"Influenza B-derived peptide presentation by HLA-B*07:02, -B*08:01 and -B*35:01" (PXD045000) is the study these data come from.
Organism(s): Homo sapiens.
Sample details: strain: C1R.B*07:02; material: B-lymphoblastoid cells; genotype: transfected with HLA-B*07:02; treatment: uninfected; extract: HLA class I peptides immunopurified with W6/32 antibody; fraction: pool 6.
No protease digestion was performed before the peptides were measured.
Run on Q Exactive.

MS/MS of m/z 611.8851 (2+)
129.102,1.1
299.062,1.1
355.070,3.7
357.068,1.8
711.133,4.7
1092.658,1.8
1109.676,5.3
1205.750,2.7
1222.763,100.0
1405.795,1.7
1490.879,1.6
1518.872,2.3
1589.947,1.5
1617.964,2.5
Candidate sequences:
1. LPRAEARLLAL [tentative, 60%]
2. another sequence or form [tentative, 40%]
Measured neutral mass: 1221.756 Da
Peaks accounted for:
1222.763  precursor
1109.676  y10
1092.658  y10-NH3